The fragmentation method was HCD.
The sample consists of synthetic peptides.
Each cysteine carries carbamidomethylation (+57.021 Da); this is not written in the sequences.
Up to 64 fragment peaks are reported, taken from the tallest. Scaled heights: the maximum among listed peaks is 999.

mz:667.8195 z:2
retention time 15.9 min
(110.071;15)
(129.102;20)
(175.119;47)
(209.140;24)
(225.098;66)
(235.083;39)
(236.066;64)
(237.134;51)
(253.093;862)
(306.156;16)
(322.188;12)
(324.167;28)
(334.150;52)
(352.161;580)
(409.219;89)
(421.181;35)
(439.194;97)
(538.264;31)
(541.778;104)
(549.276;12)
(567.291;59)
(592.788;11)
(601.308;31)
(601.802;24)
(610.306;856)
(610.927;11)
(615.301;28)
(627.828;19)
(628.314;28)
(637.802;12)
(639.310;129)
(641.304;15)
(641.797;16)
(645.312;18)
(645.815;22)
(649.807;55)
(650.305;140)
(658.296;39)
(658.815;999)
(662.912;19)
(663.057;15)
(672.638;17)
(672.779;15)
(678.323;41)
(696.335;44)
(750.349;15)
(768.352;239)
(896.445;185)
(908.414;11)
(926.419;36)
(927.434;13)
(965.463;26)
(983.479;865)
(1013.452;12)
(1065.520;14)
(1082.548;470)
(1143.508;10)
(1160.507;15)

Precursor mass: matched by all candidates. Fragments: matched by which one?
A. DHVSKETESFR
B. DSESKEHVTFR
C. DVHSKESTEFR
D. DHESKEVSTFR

A, that is, DHVSKETESFR. Matching b and y ions: 18 for A, 5 for B, 13 for C and 8 for D.

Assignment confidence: 0.99
Matched peaks: 110.071 is Imm-H | 175.119 is y1 | 209.140 is HV-28 internal | 225.098 is a2 | 235.083 is b2-18 | 237.134 is HV internal | 253.093 is b2 | 322.188 is y2 | 324.167 is a3 | 334.150 is b3-18 | 352.161 is b3 | 409.219 is y3 | 421.181 is b4-18 | 439.194 is b4 | 538.264 is y4 | 541.778 is y9^2 | 549.276 is b5-18 | 567.291 is b5 | 601.308 is y10-18^2 | 610.306 is y10^2 | 639.310 is y5 | 658.815 is parent-18^2 | 678.323 is b6-18 | 696.335 is b6 | 768.352 is y6 | 896.445 is y7 | 908.414 is b8-18 | 926.419 is b8 | 965.463 is y8-18 | 983.479 is y8 | 1013.452 is b9 | 1065.520 is y9-17 | 1082.548 is y9